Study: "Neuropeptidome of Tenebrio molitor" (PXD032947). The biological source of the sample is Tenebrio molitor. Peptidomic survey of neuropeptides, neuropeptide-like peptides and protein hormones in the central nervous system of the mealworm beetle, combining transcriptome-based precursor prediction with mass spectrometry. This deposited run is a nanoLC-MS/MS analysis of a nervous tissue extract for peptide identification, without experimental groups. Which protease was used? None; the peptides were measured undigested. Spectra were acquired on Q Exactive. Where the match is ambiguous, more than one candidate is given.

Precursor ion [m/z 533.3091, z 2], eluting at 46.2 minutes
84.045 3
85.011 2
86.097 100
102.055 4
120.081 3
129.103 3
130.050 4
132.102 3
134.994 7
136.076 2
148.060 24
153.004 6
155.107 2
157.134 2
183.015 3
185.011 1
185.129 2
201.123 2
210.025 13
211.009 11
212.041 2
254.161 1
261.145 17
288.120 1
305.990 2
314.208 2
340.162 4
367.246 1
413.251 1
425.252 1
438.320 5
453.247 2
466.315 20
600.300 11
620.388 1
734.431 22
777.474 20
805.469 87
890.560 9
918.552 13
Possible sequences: {"PRLVPGGGAIE": "99%"}
Mods: none; Elemental formula: C47H80N14O14; Calculated mass: 1064.5978 Da; Mass error: +5.4 ppm; Backbone bonds with an ion: 7 of 10; From protein: T-complex protein 1 subunit gamma (GEV33_011656, A0A8J6L8R5); Organism: Tenebrio molitor; Order taken from the database: P1-R2, P5-G6
Fragment annotation:
imm L/I	86.097
b9	805.469
y1	148.060
b8	734.431
b4	466.315
a9	777.474
y2	261.145
b10	918.552
y7	600.300
a10	890.560
a4	438.320
y1-H2O	130.050
internal PGGGA	340.162
imm E	102.055
imm E-H2O	84.045
internal PGGGAI	453.247
internal AI	185.129
internal AI-CO	157.134
b3	367.246
b6	620.388
b2	254.161